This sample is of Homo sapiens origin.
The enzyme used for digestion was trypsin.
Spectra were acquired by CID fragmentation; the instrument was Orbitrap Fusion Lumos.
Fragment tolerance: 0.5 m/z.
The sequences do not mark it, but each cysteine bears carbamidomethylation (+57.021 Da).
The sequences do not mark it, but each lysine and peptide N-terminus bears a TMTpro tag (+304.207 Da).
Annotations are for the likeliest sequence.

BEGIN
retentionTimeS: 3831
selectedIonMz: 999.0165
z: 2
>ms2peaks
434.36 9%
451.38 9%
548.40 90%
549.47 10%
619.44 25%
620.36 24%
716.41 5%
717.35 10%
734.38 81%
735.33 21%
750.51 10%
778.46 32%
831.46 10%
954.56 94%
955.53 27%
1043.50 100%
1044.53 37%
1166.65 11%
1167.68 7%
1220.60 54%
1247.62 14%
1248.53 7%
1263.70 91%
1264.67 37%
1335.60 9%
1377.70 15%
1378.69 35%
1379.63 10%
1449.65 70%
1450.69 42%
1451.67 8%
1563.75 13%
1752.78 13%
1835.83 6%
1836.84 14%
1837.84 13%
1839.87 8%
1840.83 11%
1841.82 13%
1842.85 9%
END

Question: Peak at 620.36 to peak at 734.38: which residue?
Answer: Observed 114.02, residue mass 114.04, matched to asparagine (N).

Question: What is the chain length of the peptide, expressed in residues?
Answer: The peptide has 13 residues.

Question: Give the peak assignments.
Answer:
ion	m/z
y1 +K	451.38
y2 +P	548.40
y3 +A	619.44
y4 +M	750.51
y6 +GF	954.56
y8 +PD	1166.65
y9 +P	1263.70
y10 +N	1377.70
y12 +GE	1563.75
b3 +EGE	620.36
b4 +N	734.38
b5 +P	831.46
b7 +PD	1043.50
b9 +GF	1247.62
b10 +M	1378.69
b11 +A	1449.65
b4-H2O	716.41
b4-NH3	717.35
b1 or y1-NH3	434.36
y2 iso1	549.47
b4 iso1	735.33
y6 iso1	955.53
b7 iso1	1044.53
y8 iso1	1167.68
b9 iso1	1248.53
y9 iso1	1264.67
b10 iso1	1379.63
b11 iso1	1450.69

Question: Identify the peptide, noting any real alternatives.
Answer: EGENPPDGFMAPK
Certainty: 0.99

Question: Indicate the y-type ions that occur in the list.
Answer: y1, y2, y3, y4, y6, y8, y9, y10 and y12.

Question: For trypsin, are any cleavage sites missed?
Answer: Missed sites: 0.

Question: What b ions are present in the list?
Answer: b3, b4, b5, b7, b9, b10 and b11.

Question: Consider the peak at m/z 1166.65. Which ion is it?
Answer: What appears at m/z 1166.65 is y8, namely the last 8 residues (PDGFMAPK), charge 1+.